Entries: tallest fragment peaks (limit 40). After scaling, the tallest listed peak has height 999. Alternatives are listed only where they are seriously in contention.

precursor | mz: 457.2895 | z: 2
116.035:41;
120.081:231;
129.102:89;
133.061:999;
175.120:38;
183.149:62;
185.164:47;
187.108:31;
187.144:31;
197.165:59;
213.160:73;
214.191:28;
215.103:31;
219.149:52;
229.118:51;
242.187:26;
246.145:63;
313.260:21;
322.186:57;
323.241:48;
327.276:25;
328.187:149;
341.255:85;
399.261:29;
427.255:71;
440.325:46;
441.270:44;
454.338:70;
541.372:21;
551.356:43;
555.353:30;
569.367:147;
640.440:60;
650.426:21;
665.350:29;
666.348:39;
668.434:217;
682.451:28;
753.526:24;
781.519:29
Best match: KLVLDVIN
Confidence: firm, 99%
Other candidates: n/a
PTMs: none
Backbone bonds with an ion: 6 of 7
Measured neutral mass: 912.564 Da
Matched peaks: 116.035 -> y1-NH3 | 133.061 -> y1 | 185.164 -> LV-CO internal | 187.108 -> DV-CO internal | 213.160 -> LV internal | 214.191 -> a2 | 215.103 -> DV internal | 229.118 -> y2-NH3 | 242.187 -> b2 | 246.145 -> y2 | 313.260 -> a3 | 323.241 -> b3-H2O | 328.187 -> y3-NH3 | 341.255 -> b3 | 427.255 -> VLDV internal | 441.270 -> LVLD internal | 454.338 -> b4 | 541.372 -> a5 | 551.356 -> b5-H2O | 569.367 -> b5 | 640.440 -> a6 | 650.426 -> b6-H2O | 668.434 -> b6 | 753.526 -> a7 | 781.519 -> b7

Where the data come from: The protease here was trypsin. The mass spectrometer used for acquisition was Q Exactive.